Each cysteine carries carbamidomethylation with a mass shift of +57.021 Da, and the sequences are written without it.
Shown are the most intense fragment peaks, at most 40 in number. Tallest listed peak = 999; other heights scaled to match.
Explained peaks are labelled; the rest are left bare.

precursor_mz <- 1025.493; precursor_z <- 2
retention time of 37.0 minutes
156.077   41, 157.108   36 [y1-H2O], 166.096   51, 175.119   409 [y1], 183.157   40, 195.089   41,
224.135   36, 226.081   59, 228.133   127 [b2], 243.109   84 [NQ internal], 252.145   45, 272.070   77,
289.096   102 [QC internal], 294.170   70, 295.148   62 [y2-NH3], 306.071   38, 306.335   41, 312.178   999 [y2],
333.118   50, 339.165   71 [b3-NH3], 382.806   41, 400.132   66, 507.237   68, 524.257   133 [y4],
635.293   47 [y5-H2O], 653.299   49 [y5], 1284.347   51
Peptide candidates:
1. LNQCQLDNINALEPDHR (prob. 0.90)
Formula: C84H136N28O30S
Monoisotopic mass: 2048.9698 Da
Explained intensity: 72%
Cleavages seen: 5 of 16
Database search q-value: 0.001

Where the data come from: Peptides were produced with trypsin as the protease. Tandem mass spectra were obtained by HCD.